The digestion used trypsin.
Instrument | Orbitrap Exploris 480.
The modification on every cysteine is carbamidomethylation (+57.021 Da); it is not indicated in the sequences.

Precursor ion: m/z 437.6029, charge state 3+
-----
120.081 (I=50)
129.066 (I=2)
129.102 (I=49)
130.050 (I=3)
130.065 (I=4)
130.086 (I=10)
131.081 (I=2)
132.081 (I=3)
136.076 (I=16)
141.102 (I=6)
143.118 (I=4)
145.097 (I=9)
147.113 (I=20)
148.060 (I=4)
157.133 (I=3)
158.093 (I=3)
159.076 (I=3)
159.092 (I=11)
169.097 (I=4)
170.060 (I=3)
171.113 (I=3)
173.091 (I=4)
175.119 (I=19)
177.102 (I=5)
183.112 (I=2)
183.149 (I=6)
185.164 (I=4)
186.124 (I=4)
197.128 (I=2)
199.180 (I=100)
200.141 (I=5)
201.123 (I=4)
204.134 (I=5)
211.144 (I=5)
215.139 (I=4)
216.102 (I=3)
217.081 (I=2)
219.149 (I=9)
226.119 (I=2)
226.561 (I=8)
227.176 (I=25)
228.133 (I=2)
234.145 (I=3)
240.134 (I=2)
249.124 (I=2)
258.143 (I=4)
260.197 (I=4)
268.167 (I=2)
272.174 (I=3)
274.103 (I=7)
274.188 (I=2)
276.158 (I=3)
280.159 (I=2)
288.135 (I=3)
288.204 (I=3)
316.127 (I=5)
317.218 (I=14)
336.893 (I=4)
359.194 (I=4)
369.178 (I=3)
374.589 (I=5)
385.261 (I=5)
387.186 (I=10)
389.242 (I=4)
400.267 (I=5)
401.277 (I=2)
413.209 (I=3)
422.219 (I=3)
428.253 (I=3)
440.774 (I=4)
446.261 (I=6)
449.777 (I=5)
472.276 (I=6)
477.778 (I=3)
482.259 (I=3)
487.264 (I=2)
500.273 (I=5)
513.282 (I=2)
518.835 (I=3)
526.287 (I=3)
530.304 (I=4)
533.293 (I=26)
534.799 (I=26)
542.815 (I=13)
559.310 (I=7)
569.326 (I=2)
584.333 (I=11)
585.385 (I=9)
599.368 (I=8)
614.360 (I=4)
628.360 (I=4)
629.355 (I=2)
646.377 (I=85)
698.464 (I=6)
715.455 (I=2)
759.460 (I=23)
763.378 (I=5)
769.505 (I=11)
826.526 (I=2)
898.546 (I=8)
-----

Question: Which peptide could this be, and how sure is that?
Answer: LLWEALGKPKR [high, 99%]

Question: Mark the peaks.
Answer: y1 at 175.119; y3 at 400.267; y5 at 585.385; y6 at 698.464; y7 at 769.505; y8 at 898.546; y8++ at 449.777; y9++ at 542.815; b2 at 227.176; y1-NH3 at 158.093; y8-H2O++ at 440.774; a2 at 199.180; imm(W) at 159.092

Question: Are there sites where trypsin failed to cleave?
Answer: The count is 1, after K10.

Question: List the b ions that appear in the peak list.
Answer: b2.

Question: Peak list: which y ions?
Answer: y1, y3, y5, y6, y7, y8 and y9.